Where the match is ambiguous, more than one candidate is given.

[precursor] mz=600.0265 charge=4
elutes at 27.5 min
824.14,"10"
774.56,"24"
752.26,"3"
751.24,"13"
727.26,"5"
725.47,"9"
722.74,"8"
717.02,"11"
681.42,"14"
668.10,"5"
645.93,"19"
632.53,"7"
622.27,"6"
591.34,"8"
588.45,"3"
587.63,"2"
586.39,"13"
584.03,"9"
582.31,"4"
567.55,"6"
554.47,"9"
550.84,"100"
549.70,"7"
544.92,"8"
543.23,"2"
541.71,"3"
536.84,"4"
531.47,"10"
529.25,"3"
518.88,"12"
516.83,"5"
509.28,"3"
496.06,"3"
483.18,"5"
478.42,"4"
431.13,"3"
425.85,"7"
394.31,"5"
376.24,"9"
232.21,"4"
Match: [TMT6plex]-SSM[Oxidation]AEVDAAMAARPHS[Phospho]IDGR
ID confidence: secure
Modifications: a TMT 6/10/11-plex tag on the N-terminus, oxidation on M3 and phosphorylation on S16 | Protein match: Heterogeneous nuclear ribonucleoproteins A2/B1 (HNRNPA2B1, P22626) | Organism: Homo sapiens | Neutral mass: 2396.077 Da | Specificity: one end was not made by the enzyme | Residues the ladder does not order: S1-M3, M10-A11, R13-D18, G19-R20
Marked peaks: 232.21 = y2, 376.24 = a2 or b5++, 509.28 = y8++, 518.88 = b8++, 529.25 = y5-H3PO4, 531.47 = y10-H3PO4++, 544.92 = y9++, 550.84 = b3, 554.47 = b9++, 622.27 = b4, 645.93 = y11++, 681.42 = y12++, 717.02 = y13++, 725.47 = y14-H3PO4++, 751.24 = b5, 752.26 = b5 isotope, 774.56 = y14++, 824.14 = y15++

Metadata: This sample is of Homo sapiens origin. The study examines how short (3 h) amino acid withdrawal remodels the phosphoproteome of cytosolic and nuclear fractions of HEK293T cells. Fractionated samples from fed and starved cells were combined by TMT labelling, enriched for phosphopeptides and split into high-pH fractions. The sample was digested using trypsin. Instrument: Orbitrap Fusion Lumos (fragmentation by CID). MS2 resolution: low (0.5 m/z tolerance).